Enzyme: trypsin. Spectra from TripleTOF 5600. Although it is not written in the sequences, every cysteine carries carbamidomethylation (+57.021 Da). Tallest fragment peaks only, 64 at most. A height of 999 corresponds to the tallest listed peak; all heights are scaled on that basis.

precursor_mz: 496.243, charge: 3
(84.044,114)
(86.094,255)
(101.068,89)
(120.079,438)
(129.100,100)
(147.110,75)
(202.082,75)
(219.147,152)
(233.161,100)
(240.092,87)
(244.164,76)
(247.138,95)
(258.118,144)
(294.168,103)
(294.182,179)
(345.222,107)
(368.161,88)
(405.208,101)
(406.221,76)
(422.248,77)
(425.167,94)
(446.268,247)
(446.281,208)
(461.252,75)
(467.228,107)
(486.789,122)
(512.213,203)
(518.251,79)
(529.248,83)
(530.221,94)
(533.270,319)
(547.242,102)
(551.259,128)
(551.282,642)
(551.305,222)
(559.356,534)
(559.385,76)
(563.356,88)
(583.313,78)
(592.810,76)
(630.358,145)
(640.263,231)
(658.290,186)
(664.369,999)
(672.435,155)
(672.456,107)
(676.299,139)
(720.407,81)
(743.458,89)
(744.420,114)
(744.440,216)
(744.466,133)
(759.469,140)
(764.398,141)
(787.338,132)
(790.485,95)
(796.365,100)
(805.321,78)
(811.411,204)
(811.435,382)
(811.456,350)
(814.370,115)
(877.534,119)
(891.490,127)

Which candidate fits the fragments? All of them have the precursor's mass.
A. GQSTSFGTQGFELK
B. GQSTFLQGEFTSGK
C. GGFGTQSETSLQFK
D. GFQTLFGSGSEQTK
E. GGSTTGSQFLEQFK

E

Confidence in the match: high
What each peak is:
  84.044 imm E-18
  86.094 imm L/I
  120.079 imm F
  147.110 y1
  202.082 b3
  294.182 y2
  405.208 y3-17
  406.221 y6^2
  461.252 y7-18^2
  530.221 b7-18
  533.270 y4-18
  551.282 y4
  592.810 y10^2
  658.290 b8-18
  664.369 y5
  676.299 b8
  811.435 y6